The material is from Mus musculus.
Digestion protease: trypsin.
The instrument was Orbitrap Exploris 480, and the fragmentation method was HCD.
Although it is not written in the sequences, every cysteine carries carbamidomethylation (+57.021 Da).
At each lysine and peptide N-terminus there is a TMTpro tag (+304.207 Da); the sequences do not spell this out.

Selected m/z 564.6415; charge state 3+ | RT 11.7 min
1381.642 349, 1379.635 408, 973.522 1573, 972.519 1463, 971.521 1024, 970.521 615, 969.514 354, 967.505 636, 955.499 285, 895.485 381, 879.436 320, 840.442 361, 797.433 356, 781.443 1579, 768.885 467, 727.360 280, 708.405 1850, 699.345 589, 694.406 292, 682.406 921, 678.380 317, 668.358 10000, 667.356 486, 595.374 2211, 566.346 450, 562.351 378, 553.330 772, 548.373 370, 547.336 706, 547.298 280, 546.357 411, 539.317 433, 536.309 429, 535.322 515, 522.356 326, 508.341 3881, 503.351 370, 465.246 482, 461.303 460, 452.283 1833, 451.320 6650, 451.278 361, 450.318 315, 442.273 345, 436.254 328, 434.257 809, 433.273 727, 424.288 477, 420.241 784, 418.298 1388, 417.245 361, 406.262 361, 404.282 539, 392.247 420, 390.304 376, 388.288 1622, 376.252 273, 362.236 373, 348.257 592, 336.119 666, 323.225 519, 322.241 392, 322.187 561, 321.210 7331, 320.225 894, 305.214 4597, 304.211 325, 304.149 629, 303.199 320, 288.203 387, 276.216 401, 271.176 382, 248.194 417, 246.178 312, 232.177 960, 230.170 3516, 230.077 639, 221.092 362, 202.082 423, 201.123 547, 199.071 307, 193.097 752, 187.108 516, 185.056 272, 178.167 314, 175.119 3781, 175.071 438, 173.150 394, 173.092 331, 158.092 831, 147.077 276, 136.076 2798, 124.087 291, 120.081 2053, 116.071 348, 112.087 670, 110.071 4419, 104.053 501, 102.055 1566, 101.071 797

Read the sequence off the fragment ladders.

With a charge of 3+, the precursor at m/z 564.6415 amounts to 1690.903 Da as a neutral molecule.

y series | from C-terminus | start H2O + H+ (19.018):
y1 451.320: +432.302 = K(+304.21)
y2 508.341: +57.021 = G
y3 595.374: +87.033 = S
y4 682.406: +87.032 = S
y5 797.433: +115.027 = D
The last y ion falls 894.48 short of MH+, which corresponds to a gap, left open

The b-ion series, read from the N-terminus, with a start of 1.007 (one proton):
b1 452.283: +451.276 = F with the terminal +304.21
b2 553.330: +101.047 = T
b3 668.358: +115.028 = D
b4 781.443: +113.085 = L/I
b5 895.485: +114.042 = N

With a calculated mass of 1690.902 Da, FTDINDSSGK is the matched peptide. Note that the steps do not separate L from I.

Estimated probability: 99%
Peaks accounted for: 120.081 immonium F | 305.214 whole tag | 424.288 a1 | 451.320 y1 | 452.283 b1 | 508.341 y2 | 535.322 b2-H2O | 553.330 b2 | 595.374 y3 | 668.358 b3 | 682.406 y4 | 781.443 b4 | 797.433 y5 | 895.485 b5